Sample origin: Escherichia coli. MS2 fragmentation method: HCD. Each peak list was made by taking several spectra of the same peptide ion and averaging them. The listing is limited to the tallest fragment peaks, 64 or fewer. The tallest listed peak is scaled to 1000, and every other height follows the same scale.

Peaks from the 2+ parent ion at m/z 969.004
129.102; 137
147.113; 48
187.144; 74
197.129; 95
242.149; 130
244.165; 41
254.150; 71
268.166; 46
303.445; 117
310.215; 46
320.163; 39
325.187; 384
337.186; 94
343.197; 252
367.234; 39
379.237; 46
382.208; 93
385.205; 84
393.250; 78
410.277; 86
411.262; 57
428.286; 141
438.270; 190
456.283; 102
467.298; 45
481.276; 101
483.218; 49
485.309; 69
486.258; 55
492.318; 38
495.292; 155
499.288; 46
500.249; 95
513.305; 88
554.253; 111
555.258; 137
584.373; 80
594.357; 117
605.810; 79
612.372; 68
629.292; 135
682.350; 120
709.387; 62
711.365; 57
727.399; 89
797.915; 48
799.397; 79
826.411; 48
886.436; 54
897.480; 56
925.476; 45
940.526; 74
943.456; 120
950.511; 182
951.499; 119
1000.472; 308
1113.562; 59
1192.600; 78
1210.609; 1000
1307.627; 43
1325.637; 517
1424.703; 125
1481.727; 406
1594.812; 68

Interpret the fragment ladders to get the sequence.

Precursor neutral mass is 1935.993 Da (m/z 969.004, charge state 2+).

y series read C-terminus first; origin at water plus a proton (19.018):
y1 147.113: +128.095 = K
y2 337.186: +190.073 = W(+3.99)
y3 500.249: +163.063 = Y
y4 629.292: +129.043 = E
y6 799.397: +170.105 = a gap that could be A + V, or G + L/I
y7 886.436: +87.039 = S
y8 943.456: +57.020 = G
y9 1000.472: +57.016 = G
y10 1113.562: +113.090 = L/I
y11 1210.609: +97.047 = P
y12 1325.637: +115.028 = D
y13 1424.703: +99.066 = V
y14 1481.727: +57.024 = G
y15 1594.812: +113.085 = L/I
End of the y ladder to MH+: 342.19 = a gap that could be R + W

b ions: N-terminus first, starting mass one proton (1.007):
b(n) 242.149: +241.142 = a gap that could be L/I + Q
b(n) 343.197: +101.048 = T
b(n) 456.283: +113.086 = L/I
b(n) 513.305: +57.022 = G
b(n) 612.372: +99.067 = V
b(n) 727.399: +115.027 = D

Reading, N- to C-terminus: (241.142 Da)TLGVDPLGGS(170.105 Da)EYW(+3.99)K (unresolved stretches are given as masses). I and L are not distinguished.

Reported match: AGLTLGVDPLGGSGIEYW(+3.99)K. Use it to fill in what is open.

241.142: AGL, 241.143 by calculation
170.105: GI, 170.106 by calculation
Total: 1935.994 Da calculated, 1935.993 Da from the precursor.

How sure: 0.99
Annotation:
1210.609,y11+
1325.637,y12+
1481.727,y14+
325.187,b4-H2O+
1000.472,y9+
343.197,b4+
438.270,b5-H2O+
495.292,b6-H2O+
428.286,a5+
129.102,y1-H2O+
629.292,y4+
242.149,b3+
1424.703,y13+
943.456,y8+
594.357,b7-H2O+
456.283,b5+
500.249,y3+
337.186,y2+
727.399,b8+
513.305,b6+
385.205,int(LGVD)
584.373,a7+
799.397,y6+
605.810,y11++
1192.600,y11-H2O+
485.309,a6+
1594.812,y15+
612.372,b7+
709.387,b8-H2O+
1113.562,y10+
886.436,y7+
483.218,y3-NH3+
797.915,y15++
147.113,y1+
268.166,int(PLG)
1307.627,y12-H2O+
320.163,y2-NH3+